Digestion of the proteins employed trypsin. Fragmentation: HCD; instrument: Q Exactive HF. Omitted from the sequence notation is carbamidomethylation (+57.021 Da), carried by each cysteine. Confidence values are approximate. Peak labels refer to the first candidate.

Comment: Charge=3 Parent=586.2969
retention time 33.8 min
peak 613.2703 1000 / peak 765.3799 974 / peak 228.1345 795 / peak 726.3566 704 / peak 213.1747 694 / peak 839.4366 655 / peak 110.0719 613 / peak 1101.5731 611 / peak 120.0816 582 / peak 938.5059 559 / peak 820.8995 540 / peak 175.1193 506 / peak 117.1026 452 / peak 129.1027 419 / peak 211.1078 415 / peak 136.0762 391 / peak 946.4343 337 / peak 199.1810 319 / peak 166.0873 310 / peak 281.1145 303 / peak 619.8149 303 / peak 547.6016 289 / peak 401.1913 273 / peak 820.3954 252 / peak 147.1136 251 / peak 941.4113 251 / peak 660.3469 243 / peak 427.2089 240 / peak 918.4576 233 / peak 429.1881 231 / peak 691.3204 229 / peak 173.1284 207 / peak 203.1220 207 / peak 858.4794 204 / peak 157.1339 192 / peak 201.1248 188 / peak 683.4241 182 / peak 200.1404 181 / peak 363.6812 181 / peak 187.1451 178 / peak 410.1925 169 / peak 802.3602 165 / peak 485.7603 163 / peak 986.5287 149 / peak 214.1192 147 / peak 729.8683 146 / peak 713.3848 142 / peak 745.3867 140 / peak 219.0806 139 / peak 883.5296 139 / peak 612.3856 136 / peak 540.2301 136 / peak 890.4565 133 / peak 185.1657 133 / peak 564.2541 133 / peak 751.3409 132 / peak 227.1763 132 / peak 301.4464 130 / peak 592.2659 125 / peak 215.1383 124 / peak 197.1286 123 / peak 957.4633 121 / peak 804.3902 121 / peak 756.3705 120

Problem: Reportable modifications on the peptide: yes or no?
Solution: Modifications to report: none.

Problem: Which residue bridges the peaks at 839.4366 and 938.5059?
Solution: Measured gap 99.0693 versus residue mass 99.0684: a match to valine (V).

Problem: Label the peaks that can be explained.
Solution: 110.0719 (imm(H)); 136.0762 (imm(Y)); 175.1193 (y1); 199.1810 (int IL-CO); 200.1404 (a2); 211.1078 (b2-NH3); 227.1763 (int IL); 228.1345 (b2); 363.6812 (y6++); 401.1913 (b7-H2O++); 410.1925 (b7++); 427.2089 (y3); 429.1881 (int AGYH); 613.2703 (y5); 619.8149 (y10++); 726.3566 (y6); 729.8683 (y12++); 756.3705 (y13-H2O++); 765.3799 (y13++); 802.3602 (b7-NH3); 820.3954 (y14-H2O++); 820.8995 (y14-NH3++); 839.4366 (y7); 890.4565 (a8); 918.4576 (b8); 938.5059 (y8); 1101.5731 (y9)

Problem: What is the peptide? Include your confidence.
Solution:
- VQAGYHYVILGEHDR [99%]